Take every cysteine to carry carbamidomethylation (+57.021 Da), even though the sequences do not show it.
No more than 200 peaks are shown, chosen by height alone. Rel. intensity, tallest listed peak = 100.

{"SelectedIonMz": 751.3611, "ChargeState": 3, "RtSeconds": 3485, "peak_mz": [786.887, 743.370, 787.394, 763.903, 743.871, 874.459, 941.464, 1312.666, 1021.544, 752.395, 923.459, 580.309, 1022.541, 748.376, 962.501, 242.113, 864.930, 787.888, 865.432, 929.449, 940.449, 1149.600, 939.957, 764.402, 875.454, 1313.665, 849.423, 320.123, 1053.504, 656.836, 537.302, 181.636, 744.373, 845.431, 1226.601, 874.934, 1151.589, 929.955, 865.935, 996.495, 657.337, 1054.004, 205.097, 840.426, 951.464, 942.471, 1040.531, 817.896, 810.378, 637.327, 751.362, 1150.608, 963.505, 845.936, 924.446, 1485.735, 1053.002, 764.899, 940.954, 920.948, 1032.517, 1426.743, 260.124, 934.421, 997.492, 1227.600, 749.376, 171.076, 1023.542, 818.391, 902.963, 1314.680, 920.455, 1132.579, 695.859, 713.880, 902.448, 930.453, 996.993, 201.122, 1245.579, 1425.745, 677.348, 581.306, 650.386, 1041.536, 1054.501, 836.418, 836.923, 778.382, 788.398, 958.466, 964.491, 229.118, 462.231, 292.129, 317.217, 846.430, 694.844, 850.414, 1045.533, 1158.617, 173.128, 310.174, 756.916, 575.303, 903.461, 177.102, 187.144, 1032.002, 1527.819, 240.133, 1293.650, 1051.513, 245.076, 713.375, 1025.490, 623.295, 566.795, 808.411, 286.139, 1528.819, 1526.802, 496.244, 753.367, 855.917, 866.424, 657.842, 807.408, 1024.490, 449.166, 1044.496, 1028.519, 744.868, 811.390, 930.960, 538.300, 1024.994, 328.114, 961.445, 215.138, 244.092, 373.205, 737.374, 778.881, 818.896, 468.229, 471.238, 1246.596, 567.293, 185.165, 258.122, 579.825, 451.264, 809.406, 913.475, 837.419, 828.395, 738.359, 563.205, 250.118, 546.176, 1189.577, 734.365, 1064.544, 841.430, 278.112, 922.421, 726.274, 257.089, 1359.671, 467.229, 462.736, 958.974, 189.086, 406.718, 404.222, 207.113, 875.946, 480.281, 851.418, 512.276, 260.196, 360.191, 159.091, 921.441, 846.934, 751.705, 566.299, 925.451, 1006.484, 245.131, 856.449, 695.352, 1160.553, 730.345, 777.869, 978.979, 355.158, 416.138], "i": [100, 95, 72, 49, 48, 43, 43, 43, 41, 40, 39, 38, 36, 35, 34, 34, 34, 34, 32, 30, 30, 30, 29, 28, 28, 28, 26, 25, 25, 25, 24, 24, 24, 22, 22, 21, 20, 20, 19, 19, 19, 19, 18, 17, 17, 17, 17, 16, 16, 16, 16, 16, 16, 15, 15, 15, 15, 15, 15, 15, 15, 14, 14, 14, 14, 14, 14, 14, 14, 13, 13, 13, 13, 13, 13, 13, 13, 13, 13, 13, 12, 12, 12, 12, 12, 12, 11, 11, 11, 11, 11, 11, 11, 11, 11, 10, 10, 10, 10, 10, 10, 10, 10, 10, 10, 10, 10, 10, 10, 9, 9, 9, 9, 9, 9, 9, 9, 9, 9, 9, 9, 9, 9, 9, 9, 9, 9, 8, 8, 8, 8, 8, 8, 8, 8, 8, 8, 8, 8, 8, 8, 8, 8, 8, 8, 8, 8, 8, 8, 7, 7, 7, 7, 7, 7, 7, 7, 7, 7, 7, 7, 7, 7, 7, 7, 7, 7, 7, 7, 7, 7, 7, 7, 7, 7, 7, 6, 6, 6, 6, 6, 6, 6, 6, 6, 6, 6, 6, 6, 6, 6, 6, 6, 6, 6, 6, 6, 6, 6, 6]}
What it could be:
* FGDENYTLYQFSHLGYGLK	99%
Formula: C106H146N24O31 | Calculated mass: 2251.0586 Da | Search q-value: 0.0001 | Precursor neutral mass: 2251.061 Da
Fragment annotation: 763.903 [y13^2], 1312.666 [y11], 1021.544 [y9], 1022.541 [y9 isotope], 1149.600 [y10], 764.402 [y13^2 isotope], 1313.665 [y11 isotope], 320.123 [b3], 1053.504 [y18^2 isotope], 656.836 [y11^2], 537.302 [y5], 845.431 [y14^2], 657.337 [y11^2 isotope], 1054.004 [y18^2 2nd isotope], 205.097 [b2], 751.362 [parent^3], 1150.608 [y10 isotope], 845.936 [y14^2 isotope], 1053.002 [y18^2], 764.899 [y13^2 2nd isotope], 1426.743 [y12 isotope], 1023.542 [y9 2nd isotope], 1314.680 [y11 2nd isotope], 1132.579 [y10-17], 713.880 [y12^2 isotope], 902.448 [y15^2], 1425.745 [y12], 650.386 [y6], 1054.501 [y18^2 3rd isotope], 958.466 [y16-17^2], 292.129 [a3], 317.217 [y3], 575.303 [y10^2], 177.102 [a2], 713.375 [y12^2], 1025.490 [y17^2 2nd isotope], 566.795 [y10-17^2], 1526.802 [y13], 657.842 [y11^2 2nd isotope], 1024.490 [y17^2], 449.166 [b4], 1024.994 [y17^2 isotope], 567.293 [y10-17^2 isotope], 563.205 [b5], 546.176 [b5-17], 278.112 [int(GYG)], 726.274 [b6], 958.974 [y16-17^2 isotope], 480.281 [y4], 260.196 [y2], 566.299 [y10-18^2], 416.138 [int(GDEN)]

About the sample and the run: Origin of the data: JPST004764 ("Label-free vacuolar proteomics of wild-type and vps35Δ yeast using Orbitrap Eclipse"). Source species: Saccharomyces cerevisiae. Recorded for this sample: strain: BY4741; material: isolated vacuoles; genotype: vps35 deletion; time: stationary phase. Protein cleavage by trypsin. Fragmentation: HCD; instrument: Orbitrap Eclipse.